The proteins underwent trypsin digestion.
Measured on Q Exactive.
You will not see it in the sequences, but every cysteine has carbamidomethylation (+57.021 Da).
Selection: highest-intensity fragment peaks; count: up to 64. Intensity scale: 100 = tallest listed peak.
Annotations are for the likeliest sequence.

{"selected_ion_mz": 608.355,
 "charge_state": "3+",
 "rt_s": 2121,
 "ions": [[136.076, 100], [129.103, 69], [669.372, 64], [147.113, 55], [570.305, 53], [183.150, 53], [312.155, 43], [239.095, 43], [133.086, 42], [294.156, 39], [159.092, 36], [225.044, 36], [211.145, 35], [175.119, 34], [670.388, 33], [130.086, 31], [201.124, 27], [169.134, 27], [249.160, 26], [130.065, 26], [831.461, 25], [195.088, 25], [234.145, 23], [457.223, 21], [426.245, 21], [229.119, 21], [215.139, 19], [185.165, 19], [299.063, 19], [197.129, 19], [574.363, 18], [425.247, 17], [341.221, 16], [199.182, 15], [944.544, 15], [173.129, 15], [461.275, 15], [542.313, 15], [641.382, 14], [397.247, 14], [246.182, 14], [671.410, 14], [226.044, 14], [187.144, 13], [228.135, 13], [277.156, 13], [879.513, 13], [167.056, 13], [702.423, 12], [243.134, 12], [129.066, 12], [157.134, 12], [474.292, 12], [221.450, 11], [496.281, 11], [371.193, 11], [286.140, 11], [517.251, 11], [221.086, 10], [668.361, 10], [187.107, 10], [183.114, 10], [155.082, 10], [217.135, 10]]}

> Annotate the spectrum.
  147.11 y1 +K
  234.15 y2 +S
  461.28 y4 +NL
  574.36 y5 +L
  702.42 y6 +Q
  831.46 y7 +E
  944.54 y8 +L
  195.09 b2 +GH
  294.16 b3 +V
  457.22 b4 +Y
  570.31 b5 +L
  669.37 b6 +V
  879.51 b8 +PL
  129.10 y1-H2O
  130.09 y1-NH3
  542.31 a5
  641.38 a6
  341.22 internal LNL
  371.19 internal LEQ
  136.08 imm(Y)

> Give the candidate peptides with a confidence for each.
GHVYLVPLLEQLNLSK
Posterior probability: 0.99
Competing matches: -